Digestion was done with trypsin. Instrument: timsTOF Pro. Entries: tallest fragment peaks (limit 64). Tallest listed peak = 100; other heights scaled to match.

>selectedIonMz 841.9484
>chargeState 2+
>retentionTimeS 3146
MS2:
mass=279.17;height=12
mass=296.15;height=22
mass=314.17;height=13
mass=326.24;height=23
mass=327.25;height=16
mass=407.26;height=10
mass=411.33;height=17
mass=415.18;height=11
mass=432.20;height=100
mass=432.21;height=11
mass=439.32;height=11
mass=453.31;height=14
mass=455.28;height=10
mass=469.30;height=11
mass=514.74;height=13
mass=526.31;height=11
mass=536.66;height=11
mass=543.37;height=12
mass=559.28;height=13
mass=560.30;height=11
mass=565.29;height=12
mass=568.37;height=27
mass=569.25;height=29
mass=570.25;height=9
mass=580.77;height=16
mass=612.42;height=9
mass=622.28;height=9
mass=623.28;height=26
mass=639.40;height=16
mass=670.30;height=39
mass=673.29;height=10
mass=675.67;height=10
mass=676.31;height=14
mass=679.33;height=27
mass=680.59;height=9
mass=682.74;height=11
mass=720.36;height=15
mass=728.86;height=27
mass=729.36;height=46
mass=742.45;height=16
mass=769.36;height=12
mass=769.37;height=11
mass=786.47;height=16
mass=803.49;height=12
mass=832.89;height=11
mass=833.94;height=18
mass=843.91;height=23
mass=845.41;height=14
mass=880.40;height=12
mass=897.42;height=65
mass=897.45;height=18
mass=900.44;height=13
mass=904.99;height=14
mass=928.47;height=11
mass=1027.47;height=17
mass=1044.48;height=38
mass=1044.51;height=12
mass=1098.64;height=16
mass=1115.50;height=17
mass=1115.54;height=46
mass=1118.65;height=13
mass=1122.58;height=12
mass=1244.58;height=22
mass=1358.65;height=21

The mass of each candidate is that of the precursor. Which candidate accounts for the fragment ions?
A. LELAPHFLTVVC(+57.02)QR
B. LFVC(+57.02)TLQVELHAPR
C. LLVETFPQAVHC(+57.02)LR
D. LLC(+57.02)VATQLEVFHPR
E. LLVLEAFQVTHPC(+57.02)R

Select E (LLVLEAFQVTHPC(+57.02)R).

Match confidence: 0.99
Peaks accounted for: 432.20 -> y3, 1115.54 -> y9, 729.36 -> y12^2+ iso1, 670.30 -> y5, 569.25 -> y4, 679.33 -> y11^2+, 728.86 -> y12^2+, 568.37 -> b5, 326.24 -> b3, 1244.58 -> y10, 897.45 -> y7, 411.33 -> a4, 1027.47 -> y8-NH3, 639.40 -> b6, 786.47 -> b7, 720.36 -> y12-NH3^2+, 314.17 -> int LEA, 880.40 -> y7-NH3, 1044.51 -> y8, 439.32 -> b4, 415.18 -> y3-NH3, 769.37 -> y6, 455.28 -> int LVLE